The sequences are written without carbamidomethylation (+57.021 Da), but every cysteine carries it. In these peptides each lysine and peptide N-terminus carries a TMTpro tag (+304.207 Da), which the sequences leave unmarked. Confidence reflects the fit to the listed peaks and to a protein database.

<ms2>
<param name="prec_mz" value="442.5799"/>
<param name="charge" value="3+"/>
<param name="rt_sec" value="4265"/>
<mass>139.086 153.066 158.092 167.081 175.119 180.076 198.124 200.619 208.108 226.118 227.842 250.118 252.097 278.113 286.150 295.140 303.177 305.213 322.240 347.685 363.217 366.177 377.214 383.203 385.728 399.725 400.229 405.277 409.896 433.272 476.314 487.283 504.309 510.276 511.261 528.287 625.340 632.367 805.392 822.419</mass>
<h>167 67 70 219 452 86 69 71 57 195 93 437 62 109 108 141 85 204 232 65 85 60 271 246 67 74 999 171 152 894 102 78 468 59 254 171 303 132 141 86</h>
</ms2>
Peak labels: y1 175.12 | y2 303.18 | y3 400.23 | y3++ 200.62 | y4 528.29 | y5 625.34 | y6++ 347.69 | y7 822.42 | b1 433.27 | b2 504.31 | b3 632.37 | y1-NH3 158.09 | y2-NH3 286.15 | y3-NH3 383.20 | y4-H2O 510.28 | y4-NH3 511.26 | y7-NH3 805.39 | b2-NH3 487.28 | a1 405.28 | a2 476.31 | int(S(-h2o)P-CO) 139.09 | int(S(-h2o)P) 167.08 | int(PQ-CO) 198.12 | int(PQ) 226.12 | int(QS(-h2o)P) 295.14 | int(AQS(-h2o)P) 366.18 | intact tag 305.21
Proposed peptide: QAQS(-h2o)PQPQR - 0.90
Precursor mass error: +0.5 ppm
Intensity explained: 77%
Backbone bonds with an ion: 8 of 8
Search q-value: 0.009
From protein: Synapsin-3 (SYN3, O14994)
Residues: 444-452
Protein's organism: Homo sapiens
Observed mass: 1324.718 Da

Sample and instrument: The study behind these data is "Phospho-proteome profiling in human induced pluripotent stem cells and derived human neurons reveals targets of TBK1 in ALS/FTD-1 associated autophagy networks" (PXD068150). Organism: Homo sapiens. The sample: method: TMTpro 18-plex, Orbitrap HCD MS2. Proteins were cut into peptides with trypsin. Fragmentation was done with HCD.